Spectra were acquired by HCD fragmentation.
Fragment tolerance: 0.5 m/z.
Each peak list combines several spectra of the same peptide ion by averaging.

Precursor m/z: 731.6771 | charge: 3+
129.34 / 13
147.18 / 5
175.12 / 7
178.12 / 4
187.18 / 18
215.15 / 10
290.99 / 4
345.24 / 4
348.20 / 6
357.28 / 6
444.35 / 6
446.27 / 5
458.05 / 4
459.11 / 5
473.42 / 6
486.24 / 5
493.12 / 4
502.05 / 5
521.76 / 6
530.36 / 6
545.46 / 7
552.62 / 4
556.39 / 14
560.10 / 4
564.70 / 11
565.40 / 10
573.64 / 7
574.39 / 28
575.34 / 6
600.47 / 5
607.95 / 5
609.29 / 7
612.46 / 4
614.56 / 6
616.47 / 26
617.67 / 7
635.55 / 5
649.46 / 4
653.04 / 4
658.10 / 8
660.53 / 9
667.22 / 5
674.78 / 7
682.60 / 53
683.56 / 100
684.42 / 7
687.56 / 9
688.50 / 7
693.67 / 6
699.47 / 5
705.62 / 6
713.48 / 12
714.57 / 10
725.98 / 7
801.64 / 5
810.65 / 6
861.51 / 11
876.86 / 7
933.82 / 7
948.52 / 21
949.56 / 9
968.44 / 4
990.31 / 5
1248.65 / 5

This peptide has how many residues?
22 residues long.

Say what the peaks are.
147.18 is y1 +K; 348.20 is y4 +GSG; 574.39 is y6 +PE; 861.51 is y9 +GTE; 948.52 is y10 +S; 1248.65 is y14; 990.31 is y20++; 660.53 is y20+++; 215.15 is b2 +DV; 473.42 is b8++; 530.36 is b10++ +GG; 810.65 is b16++; 129.34 is y1-H2O; 556.39 is y6-H2O; 564.70 is b11-H2O++; 187.18 is a2 or y2-NH3; 575.34 is y6 13C; 949.56 is y10 13C

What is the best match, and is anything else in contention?
1. DVLNHTQHGGSVSGTEPEGSGK - very strong, 99%

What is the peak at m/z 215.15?
The identity of the m/z 215.15 peak is b2: the first 2 residues (DV), charge 1+.

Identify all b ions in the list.
b2, b8, b10 and b16.